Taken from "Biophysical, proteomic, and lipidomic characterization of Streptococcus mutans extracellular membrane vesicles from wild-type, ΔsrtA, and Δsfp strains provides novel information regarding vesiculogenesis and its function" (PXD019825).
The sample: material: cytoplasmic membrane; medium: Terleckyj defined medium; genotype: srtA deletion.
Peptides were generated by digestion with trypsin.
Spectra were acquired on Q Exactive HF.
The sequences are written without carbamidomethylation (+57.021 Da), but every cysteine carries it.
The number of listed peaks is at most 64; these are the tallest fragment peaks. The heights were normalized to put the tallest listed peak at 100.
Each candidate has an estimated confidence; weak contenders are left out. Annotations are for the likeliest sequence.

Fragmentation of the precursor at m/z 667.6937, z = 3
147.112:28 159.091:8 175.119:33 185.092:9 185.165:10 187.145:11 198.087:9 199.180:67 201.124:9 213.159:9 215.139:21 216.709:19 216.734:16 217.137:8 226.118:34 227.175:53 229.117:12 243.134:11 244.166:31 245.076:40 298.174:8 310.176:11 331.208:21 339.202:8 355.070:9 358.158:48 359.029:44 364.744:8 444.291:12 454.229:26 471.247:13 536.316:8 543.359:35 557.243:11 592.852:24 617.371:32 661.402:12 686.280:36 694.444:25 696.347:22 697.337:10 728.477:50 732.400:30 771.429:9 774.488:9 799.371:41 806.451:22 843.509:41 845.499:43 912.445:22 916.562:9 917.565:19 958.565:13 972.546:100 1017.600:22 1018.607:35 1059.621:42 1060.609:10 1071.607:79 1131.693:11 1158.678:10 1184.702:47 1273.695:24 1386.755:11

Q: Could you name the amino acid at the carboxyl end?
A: Arginine, symbol R.

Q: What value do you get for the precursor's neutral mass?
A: It is 2000.059 Da, since (m/z − 1.00728) × 3 gives that value.

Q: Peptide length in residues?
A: Peptide length = 18 residues.

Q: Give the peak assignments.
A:
175.119 y1
331.208 y3
444.291 y4
543.359 y5
728.477 y7
364.744 y7 2+
843.509 y8
972.546 y9
1071.607 y10
536.316 y10 2+
1184.702 y11
592.852 y11 2+
771.429 y14 2+
198.087 b2-H2O
557.243 b5-H2O
686.280 b6-H2O
799.371 b7-H2O
912.445 b8-H2O
358.158 int. IDE
471.247 int. IDEI

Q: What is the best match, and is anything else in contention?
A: QSMIDEILVEDGKVIGVR, probability 99%